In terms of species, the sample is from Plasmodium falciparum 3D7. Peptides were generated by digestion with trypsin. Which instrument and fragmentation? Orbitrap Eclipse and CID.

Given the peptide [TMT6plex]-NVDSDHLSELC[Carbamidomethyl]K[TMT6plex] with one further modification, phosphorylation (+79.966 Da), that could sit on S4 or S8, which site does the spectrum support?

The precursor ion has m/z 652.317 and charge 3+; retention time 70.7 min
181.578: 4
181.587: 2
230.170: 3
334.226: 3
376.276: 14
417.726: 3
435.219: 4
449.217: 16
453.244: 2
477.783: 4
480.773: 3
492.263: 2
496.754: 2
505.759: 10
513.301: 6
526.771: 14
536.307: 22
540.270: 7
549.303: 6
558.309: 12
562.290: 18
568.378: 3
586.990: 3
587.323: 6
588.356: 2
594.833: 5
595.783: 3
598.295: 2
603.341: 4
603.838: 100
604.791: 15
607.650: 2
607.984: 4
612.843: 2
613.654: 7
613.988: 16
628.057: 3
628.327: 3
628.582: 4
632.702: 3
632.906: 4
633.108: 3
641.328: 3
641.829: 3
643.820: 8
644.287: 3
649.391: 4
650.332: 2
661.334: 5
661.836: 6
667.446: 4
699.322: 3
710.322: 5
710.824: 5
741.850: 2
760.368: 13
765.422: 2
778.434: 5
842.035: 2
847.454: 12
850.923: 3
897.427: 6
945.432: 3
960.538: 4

Result: site S8, [TMT6plex]-NVDSDHLS[Phospho]ELC[Carbamidomethyl]K[TMT6plex]. S8 fits b6²⁺ at 449.217, b7²⁺ at 505.759 and b5 at 760.368; the alternative, S4, fails to.

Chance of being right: 99%
What each peak is:
| m/z | ion |
|---|---|
| 376.276 | y1 |
| 536.307 | y2 |
| 649.391 | y3 |
| 778.434 | y4 |
| 945.432 | y5 |
| 598.295 | y7²⁺ |
| 699.322 | y9²⁺ |
| 558.309 | b3 |
| 760.368 | b5 |
| 897.427 | b6 |
| 449.217 | b6²⁺ |
| 505.759 | b7²⁺ |
| 710.322 | b10²⁺ |
| 847.454 | y5-H3PO4 |
| 960.538 | y6-H3PO4 |
| 480.773 | y6-H3PO4²⁺ |
| 549.303 | y7-H3PO4²⁺ |
| 650.332 | y9-H3PO4²⁺ |
| 496.754 | b7-H2O²⁺ |
| 540.270 | b8-H3PO4²⁺ |
| 604.791 | b9-H3PO4²⁺ |
| 661.334 | b10-H3PO4²⁺ |
| 230.170 | cleaved tag |
| 661.836 | b10-H3PO4²⁺ 13C |
| 710.824 | b10²⁺ 13C |